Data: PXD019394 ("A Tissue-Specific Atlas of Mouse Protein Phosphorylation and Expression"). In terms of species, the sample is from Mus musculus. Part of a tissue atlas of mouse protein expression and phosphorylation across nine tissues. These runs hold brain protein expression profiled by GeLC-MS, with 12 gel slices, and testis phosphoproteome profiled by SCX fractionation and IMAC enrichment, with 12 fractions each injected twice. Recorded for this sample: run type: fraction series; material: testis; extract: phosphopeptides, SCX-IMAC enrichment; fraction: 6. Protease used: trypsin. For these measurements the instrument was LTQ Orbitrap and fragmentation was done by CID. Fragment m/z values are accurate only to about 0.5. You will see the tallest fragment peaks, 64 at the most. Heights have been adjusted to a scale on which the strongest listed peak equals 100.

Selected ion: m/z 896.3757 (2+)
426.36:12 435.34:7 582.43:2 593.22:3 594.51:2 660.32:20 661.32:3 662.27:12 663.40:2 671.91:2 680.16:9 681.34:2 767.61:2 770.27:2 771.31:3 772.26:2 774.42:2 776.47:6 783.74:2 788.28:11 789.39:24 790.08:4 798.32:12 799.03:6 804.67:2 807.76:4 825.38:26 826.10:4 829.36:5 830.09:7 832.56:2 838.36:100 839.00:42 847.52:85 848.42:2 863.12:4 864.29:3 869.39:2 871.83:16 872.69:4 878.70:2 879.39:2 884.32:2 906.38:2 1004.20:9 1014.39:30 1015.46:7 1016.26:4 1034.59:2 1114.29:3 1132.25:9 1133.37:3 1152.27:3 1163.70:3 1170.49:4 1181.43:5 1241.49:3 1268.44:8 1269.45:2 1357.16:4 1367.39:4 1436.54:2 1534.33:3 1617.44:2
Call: RTS(+79.97)VSS(+79.97)PEQPQPYR
Reliability: likely, 80%
Other possibilities: RT(+79.97)SVSS(+79.97)PEQPQPYR, unlikely, 10%
The site of the modification is ambiguous.
Ions assigned (first sequence):
593.22	b5-H2O
660.32	y5
661.32	y5 M+1
680.16	b6-H3PO4
681.34	b6-H3PO4 M+1
767.61	y12++
770.27	y6-H2O
771.31	y6-NH3
788.28	y6
847.52	p-H3PO4++
906.38	b8-H3PO4
1004.20	b8
1014.39	y8
1015.46	y8 M+1
1114.29	b9-H2O
1132.25	b9
1133.37	b9 M+1
1170.49	y10-H3PO4
1181.43	y9
1268.44	y10
1269.45	y11-H3PO4